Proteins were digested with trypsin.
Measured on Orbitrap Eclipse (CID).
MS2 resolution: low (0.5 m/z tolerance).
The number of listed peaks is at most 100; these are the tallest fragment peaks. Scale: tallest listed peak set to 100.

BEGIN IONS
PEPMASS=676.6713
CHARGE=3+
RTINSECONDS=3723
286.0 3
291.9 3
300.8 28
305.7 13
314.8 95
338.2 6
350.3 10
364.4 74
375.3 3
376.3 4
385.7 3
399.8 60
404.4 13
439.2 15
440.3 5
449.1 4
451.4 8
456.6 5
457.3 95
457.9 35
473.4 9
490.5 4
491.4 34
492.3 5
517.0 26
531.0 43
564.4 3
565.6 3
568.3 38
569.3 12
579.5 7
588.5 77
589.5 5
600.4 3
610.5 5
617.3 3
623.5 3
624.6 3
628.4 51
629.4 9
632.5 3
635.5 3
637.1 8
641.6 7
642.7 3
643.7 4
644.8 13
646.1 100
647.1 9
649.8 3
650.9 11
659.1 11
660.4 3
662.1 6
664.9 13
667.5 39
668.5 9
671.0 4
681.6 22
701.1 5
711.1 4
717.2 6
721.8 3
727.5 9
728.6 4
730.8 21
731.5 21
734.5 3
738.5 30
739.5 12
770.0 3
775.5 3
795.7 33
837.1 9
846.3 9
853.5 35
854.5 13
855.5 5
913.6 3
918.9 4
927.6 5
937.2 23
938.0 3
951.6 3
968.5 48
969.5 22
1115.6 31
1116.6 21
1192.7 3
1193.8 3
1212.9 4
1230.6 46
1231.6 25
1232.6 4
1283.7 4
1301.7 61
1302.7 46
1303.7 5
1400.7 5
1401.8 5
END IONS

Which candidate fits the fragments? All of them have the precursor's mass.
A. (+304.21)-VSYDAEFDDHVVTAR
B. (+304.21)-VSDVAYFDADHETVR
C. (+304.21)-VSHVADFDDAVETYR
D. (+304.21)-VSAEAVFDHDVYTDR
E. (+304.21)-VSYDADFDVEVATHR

Option C. How many b and y ions match? 7 for A, 6 for B, 30 for C, 3 for D and 4 for E.

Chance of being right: 0.99
Peak labels:
314.8: b3++
338.2: y2
364.4: b4++
376.3: a1
399.8: b5++
404.4: b1
439.2: y3
440.3: y3 isotope
457.3: b6++
473.4: b2-H2O
491.4: b2
492.3: b2 isotope
531.0: b7++
568.3: y4
569.3: y4 isotope
588.5: b8++
600.4: a3
610.5: b3-H2O
628.4: b3
629.4: b3 isotope
637.1: b9-H2O++
646.1: b9++
667.5: y5
668.5: y5 isotope
681.6: b10++
701.1: y12++
727.5: b4
728.6: b4 isotope
730.8: b11++
738.5: y6
739.5: y6 isotope
795.7: b12++
837.1: b13-H2O++
846.3: b13++
853.5: y7
854.5: y7 isotope
913.6: b6
927.6: b14++
968.5: y8
969.5: y8 isotope
1115.6: y9
1116.6: y9 isotope
1230.6: y10
1231.6: y10 isotope
1301.7: y11
1302.7: y11 isotope
1400.7: y12
1401.8: y12 isotope